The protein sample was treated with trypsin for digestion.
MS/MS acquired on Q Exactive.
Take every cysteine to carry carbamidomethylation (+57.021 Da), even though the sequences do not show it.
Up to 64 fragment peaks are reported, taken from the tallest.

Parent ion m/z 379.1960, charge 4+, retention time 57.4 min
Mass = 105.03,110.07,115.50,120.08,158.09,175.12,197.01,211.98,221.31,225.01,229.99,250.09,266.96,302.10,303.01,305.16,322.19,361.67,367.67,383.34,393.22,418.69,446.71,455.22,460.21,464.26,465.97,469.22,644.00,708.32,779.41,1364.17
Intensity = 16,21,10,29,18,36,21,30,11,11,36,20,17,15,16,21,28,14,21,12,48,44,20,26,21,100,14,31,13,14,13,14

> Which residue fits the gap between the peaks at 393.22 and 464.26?
The gap comes to 71.04. The residue that fits is alanine (A), residue mass 71.04.

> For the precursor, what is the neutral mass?
In daltons, 1512.755, from (m/z − 1.00728) × 4.

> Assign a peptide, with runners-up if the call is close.
NAHDRQNTLAAFR
Estimated probability: 99%

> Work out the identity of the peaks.
464.26: y4+ | 393.22: y3+ | 418.69: b7++ | 175.12: y1+ | 469.22: b8++ | 120.08: imm F | 322.19: y2+ | 460.21: b8-H2O++ | 305.16: y2-NH3+ | 110.07: imm H | 158.09: a2+ | 361.67: b6++

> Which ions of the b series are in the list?
b6, b7 and b8.